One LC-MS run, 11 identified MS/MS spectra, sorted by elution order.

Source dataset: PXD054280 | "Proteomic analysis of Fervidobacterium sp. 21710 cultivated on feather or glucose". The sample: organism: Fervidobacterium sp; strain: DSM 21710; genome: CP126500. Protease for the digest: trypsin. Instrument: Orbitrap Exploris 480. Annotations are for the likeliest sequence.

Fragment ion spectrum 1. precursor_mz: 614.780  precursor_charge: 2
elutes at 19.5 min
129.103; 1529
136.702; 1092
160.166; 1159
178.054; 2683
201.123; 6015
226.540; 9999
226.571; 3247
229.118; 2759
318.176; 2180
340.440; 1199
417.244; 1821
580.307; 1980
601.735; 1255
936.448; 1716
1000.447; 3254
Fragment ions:
y(1)-H2O: 129.103
a(2): 201.123
b(2): 229.118
y(3): 318.176
y(4): 417.244
y(5): 580.307
y(9): 1000.447
Rank 1: VEGDTM(ox)YVNGK - highly likely

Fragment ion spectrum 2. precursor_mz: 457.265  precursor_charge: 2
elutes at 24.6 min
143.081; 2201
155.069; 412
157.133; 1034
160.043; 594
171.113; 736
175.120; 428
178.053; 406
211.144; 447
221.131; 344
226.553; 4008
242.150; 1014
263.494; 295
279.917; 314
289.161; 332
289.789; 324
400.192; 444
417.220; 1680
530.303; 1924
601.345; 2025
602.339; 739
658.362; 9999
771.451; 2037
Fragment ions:
b(2): 143.081
int(LG): 171.113
y(1): 175.120
int(IQ): 242.150
y(2): 289.161
y(3)-NH3: 400.192
y(3): 417.220
y(4): 530.303
y(5): 601.345
y(6): 658.362
y(7): 771.451
Rank 1: AALGAIQNR - almost certain

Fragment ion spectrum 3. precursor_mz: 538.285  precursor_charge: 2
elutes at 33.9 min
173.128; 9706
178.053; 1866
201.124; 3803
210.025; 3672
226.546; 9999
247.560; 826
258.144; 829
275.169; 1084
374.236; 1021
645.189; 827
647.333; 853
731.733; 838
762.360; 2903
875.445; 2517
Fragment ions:
a(2): 173.128
b(2): 201.124
y(2)-NH3: 258.144
y(2): 275.169
y(3): 374.236
y(6): 647.333
y(7): 762.360
y(8): 875.445
Rank 1: SLIDDGTVQK - almost certain

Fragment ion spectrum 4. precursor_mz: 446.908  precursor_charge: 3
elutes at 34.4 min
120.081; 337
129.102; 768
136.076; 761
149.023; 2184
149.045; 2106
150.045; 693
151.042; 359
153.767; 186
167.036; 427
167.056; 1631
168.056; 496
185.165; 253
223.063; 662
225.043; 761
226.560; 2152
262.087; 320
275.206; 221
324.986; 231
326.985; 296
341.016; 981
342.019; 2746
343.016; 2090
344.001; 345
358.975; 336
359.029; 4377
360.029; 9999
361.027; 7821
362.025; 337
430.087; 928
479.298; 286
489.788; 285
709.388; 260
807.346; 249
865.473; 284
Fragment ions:
Imm-F: 120.081
y(1)-H2O: 129.102
b(2): 262.087
y(2): 275.206
y(4): 479.298
y(9)^2: 489.788
y(6): 709.388
y(8): 865.473
Rank 1: NM(ox)VIGVTEGFKK - highly likely

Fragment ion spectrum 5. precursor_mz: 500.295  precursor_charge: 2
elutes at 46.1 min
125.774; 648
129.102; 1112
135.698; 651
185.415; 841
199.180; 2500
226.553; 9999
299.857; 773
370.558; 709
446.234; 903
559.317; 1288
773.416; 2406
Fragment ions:
y(1)-H2O: 129.102
a(2): 199.180
y(4): 446.234
y(5): 559.317
y(7): 773.416
Rank 1: IIDVLANNK - highly likely

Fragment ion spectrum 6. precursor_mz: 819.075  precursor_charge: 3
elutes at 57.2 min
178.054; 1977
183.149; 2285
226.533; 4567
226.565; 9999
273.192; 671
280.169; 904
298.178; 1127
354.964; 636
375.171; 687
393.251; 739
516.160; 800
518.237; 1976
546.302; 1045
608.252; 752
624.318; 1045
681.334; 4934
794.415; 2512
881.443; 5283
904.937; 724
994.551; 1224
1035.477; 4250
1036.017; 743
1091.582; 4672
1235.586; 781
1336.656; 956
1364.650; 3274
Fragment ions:
int(PIS): 298.178
b(8)^2: 518.237
y(11)^2: 546.302
y(6): 624.318
y(7): 681.334
y(8): 794.415
y(9): 881.443
y(10): 994.551
b(8): 1035.477
y(11): 1091.582
b(10): 1235.586
b(11): 1364.650
Rank 1: IYREETQDISEPISIGGGTYAR - highly likely

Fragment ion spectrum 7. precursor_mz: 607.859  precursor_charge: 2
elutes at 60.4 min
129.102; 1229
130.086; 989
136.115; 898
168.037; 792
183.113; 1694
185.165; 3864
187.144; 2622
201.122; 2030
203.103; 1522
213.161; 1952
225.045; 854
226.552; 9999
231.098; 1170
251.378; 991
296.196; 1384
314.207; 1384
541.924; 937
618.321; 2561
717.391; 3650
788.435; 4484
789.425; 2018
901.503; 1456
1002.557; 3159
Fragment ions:
int(VT-H2O): 183.113
a(2): 185.165
int(VT): 201.122
b(2): 213.161
b(3)-H2O: 296.196
b(3): 314.207
y(6): 618.321
y(7): 717.391
y(8): 788.435
y(9): 901.503
y(10): 1002.557
Rank 1: LVTIAVGADSIR - highly likely

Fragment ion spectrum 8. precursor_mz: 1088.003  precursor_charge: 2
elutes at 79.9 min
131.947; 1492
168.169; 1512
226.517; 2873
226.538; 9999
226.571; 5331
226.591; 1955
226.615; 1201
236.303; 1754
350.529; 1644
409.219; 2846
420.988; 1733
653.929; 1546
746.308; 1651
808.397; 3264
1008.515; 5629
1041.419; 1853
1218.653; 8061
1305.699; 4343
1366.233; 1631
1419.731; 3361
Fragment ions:
y(3): 409.219
y(7): 808.397
y(9): 1008.515
y(11): 1218.653
y(13): 1419.731
Rank 1: FDENSYNSPISINGLDYAR - highly likely

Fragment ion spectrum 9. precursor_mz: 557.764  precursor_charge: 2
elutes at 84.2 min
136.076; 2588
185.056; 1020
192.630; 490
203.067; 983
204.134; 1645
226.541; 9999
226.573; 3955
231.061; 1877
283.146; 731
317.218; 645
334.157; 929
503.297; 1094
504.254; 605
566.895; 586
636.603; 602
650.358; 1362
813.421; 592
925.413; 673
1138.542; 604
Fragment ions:
Imm-Y: 136.076
a(2): 203.067
y(2): 204.134
b(2): 231.061
y(3): 317.218
y(4): 503.297
y(5): 650.358
y(6): 813.421
Rank 1: DDAYFWLGK - almost certain

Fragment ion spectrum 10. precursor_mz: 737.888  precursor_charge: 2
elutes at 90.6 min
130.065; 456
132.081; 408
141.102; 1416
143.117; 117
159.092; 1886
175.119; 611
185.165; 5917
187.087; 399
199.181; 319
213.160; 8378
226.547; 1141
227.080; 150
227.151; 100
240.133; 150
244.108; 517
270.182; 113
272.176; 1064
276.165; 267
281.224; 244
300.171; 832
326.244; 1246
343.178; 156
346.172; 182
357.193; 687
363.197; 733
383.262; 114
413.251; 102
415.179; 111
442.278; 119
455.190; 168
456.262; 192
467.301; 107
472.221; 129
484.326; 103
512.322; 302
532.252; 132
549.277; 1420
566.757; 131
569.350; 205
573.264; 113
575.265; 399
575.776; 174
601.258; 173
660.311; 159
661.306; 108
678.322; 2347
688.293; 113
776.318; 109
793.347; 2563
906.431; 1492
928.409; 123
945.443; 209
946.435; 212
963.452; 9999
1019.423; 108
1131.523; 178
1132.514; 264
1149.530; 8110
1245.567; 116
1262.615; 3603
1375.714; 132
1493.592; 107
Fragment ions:
Imm-W: 159.092
y(1): 175.119
a(2): 185.165
b(2): 213.160
int(WG): 244.108
int(IW-CO): 272.176
y(2): 276.165
int(IW): 300.171
b(3): 326.244
y(3)-NH3: 346.172
int(IWG): 357.193
y(3): 363.197
int(IIW): 413.251
int(GIDE): 415.179
int(WGID): 472.221
a(4): 484.326
b(4): 512.322
y(4)-NH3: 532.252
y(4): 549.277
y(9)-NH3^2: 566.757
y(9)^2: 575.265
y(5)-H2O: 660.311
y(5): 678.322
y(6)-NH3: 776.318
y(6): 793.347
y(7): 906.431
y(8)-H2O: 945.443
y(8): 963.452
y(9)-H2O: 1131.523
y(9)-NH3: 1132.514
y(9): 1149.530
y(10): 1262.615
Rank 1: VIIWGIDEWSTR - almost certain

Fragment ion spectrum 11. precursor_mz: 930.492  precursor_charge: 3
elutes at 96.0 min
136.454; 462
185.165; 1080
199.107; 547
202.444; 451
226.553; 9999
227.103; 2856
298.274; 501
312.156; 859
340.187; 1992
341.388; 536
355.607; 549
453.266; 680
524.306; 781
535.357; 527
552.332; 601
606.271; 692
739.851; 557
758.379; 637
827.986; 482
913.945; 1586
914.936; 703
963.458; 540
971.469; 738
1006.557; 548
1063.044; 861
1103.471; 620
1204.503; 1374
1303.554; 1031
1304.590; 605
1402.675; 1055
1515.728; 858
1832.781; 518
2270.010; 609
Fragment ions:
a(2): 185.165
int(PDV): 312.156
int(LPE): 340.187
int(PEILA): 524.306
b(5): 552.332
y(5): 606.271
y(14)^2: 758.379
y(17)^2: 913.945
y(20)^2: 1063.044
y(10): 1103.471
y(11): 1204.503
y(12): 1303.554
y(14): 1515.728
Rank 1: VLPEILALNPDVLVVTGDHSTPC(cam)AMK - highly likely